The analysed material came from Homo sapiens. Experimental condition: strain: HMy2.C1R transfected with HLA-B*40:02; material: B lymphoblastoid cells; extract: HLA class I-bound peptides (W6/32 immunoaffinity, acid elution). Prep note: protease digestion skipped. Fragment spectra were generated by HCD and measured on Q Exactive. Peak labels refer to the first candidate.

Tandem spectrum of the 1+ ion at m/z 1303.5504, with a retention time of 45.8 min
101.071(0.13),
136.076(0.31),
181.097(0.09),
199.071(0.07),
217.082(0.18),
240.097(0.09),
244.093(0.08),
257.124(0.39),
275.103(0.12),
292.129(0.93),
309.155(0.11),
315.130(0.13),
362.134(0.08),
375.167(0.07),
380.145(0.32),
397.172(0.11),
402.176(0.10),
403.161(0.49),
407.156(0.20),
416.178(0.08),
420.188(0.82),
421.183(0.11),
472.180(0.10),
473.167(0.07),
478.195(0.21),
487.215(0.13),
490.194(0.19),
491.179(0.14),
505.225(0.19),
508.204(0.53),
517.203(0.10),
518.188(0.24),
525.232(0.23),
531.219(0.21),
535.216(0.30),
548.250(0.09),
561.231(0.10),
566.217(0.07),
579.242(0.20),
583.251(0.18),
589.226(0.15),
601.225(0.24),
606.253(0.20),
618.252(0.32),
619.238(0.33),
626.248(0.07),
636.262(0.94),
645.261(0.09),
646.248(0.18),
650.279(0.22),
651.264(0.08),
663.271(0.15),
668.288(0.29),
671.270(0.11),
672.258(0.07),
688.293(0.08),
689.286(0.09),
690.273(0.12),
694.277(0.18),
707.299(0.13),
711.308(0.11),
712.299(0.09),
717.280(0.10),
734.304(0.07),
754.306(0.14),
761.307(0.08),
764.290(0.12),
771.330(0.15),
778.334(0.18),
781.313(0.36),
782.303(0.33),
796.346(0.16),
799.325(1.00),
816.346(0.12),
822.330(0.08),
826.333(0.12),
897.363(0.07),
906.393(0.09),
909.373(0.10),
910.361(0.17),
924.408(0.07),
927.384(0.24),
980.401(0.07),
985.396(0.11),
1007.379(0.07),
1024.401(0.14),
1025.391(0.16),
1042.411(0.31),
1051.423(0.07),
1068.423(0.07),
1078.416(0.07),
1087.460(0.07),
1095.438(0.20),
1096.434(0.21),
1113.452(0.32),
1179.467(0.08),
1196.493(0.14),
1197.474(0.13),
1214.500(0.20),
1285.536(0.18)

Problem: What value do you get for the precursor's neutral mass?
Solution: 1302.543 Da [(m/z − 1.00728) × 1].

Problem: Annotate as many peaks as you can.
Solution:
m/z 799.33: b6
m/z 636.26: b5
m/z 292.13: int YQ
m/z 420.19: int YQQ
m/z 508.20: b4
m/z 257.12: int QQ
m/z 781.31: b6-H2O
m/z 782.30: b6-NH3
m/z 619.24: b5-NH3
m/z 1113.45: b9
m/z 380.15: b3
m/z 618.25: b5-H2O
m/z 136.08: imm(Y)
m/z 1042.41: b8
m/z 535.22: int QYQD
m/z 668.29: y6
m/z 927.38: b7
m/z 650.28: y6-H2O
m/z 1096.43: b9-H2O isotope
m/z 478.20: int YQDA
m/z 1095.44: b9-H2O
m/z 407.16: int YQD
m/z 1214.50: b10
m/z 505.23: y5
m/z 778.33: y7-H2O
m/z 217.08: b2
m/z 1285.54: parent-H2O
m/z 583.25: int YQQY
m/z 910.36: b7-NH3
m/z 796.35: y7
m/z 1025.39: b8-NH3
m/z 771.33: a6
m/z 1196.49: b10-H2O
m/z 1024.40: b8-H2O
m/z 315.13: int QDA
m/z 487.22: y5-H2O
m/z 101.07: imm(Q)
m/z 1197.47: b10-NH3
m/z 909.37: b7-H2O
m/z 906.39: y8-H2O
m/z 548.25: int QQYQ
m/z 416.18: int QDAT
m/z 244.09: int QD
m/z 651.26: y6-NH3
m/z 924.41: y8
m/z 1087.46: y9

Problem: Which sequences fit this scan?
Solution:
1. SEYQQYQDATA (very strong)

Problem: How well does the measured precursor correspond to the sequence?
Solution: Compared with the calculated m/z (1303.5437), the error amounts to +5.1 ppm.

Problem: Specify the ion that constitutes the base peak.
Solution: The ion observed at m/z 799.325 is b6. It represents the first 6 residues (SEYQQY), charge 1+.

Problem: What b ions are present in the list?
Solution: b2, b3, b4, b5, b6, b7, b8, b9 and b10.

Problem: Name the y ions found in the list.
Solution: y5, y6, y7, y8 and y9.